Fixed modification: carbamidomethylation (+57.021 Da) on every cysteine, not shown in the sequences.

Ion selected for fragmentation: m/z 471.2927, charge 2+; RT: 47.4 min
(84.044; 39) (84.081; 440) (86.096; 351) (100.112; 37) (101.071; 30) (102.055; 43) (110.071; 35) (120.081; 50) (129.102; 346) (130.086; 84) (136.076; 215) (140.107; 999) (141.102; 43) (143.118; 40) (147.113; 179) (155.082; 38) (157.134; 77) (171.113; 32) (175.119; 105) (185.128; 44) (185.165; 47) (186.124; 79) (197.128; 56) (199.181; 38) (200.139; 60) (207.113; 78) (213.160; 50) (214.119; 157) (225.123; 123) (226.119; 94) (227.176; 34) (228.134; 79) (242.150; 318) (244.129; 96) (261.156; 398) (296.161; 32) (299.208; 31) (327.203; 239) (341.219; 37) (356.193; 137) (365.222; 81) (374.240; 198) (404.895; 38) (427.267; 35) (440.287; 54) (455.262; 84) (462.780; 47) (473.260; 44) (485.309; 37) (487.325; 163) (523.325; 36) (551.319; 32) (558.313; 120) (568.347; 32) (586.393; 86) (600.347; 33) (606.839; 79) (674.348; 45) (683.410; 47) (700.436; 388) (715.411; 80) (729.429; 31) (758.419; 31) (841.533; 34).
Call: GK[Propionyl]NVLINK
Chance of being right: 90%
Modified residues: propionylation on K2; Monoisotopic mass: 940.5706 Da; Error: +0.3 ppm; Explained intensity: 55%; From protein: Calreticulin (CALR, P27797); Protein positions: 152-159; Measured neutral mass: 940.571 Da
Fragment matches: 84.081 = Imm-K-NH3, 86.096 = Imm-L/I, 129.102 = y1-H2O, 130.086 = y1-NH3, 147.113 = y1, 225.123 = b2-NH3, 228.134 = b4++, 242.150 = b2, 244.129 = y2-NH3, 261.156 = y2, 327.203 = int(NVL), 341.219 = b6++, 356.193 = b3, 374.240 = y3, 427.267 = a4, 440.287 = int(NVLI), 455.262 = b4, 462.780 = prec-NH3++, 487.325 = y4, 551.319 = b5-NH3, 568.347 = b5, 586.393 = y5, 683.410 = y6-NH3, 700.436 = y6

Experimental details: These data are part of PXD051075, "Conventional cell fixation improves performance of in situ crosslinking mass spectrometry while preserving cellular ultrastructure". Organisms in this study: Escherichia coli and Homo sapiens. Conditions of this sample: strain: A549; material: cells; treatment: 4% formaldehyde fixation; dose: 1 mM labeling reagent; time: 30 min labeling; medium: Ham's F-12K with 10% FBS. Enzyme used for proteolysis: trypsin. Acquisition details: instrument Orbitrap Eclipse, fragmentation HCD.